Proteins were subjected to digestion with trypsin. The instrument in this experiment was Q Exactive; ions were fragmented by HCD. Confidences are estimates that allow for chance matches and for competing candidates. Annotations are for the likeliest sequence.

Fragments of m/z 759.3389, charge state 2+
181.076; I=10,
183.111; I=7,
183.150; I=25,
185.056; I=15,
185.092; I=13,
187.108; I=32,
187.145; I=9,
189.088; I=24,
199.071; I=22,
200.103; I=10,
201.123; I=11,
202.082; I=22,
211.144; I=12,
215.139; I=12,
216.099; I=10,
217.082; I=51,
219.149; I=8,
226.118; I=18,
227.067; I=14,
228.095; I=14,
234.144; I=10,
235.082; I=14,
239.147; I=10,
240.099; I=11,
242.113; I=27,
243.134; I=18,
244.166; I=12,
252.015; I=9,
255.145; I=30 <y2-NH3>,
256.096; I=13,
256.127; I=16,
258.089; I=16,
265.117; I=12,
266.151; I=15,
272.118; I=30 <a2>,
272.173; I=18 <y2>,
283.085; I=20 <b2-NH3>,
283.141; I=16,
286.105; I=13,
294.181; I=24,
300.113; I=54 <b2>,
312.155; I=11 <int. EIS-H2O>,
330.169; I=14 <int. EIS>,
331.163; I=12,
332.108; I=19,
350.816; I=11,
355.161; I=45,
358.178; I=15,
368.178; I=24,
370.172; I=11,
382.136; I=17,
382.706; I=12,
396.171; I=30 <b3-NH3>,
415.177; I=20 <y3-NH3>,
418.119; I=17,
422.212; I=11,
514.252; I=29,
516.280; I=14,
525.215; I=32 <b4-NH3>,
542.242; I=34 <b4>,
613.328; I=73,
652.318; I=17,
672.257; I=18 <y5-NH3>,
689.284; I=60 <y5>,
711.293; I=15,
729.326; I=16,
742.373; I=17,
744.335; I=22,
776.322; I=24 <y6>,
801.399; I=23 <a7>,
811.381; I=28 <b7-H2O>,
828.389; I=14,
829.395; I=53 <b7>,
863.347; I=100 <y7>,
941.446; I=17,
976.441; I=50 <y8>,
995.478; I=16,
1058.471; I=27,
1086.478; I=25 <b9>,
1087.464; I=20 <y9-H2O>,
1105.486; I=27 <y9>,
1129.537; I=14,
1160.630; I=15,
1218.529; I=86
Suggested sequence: C[Pyro-carbamidomethyl]RIEISSPC[Carbamidomethyl]C[Carbamidomethyl]PR
Confidence: likely, 75%
Competing matches: none of these (unlikely, 25%)
Neutral mass: 1516.663 Da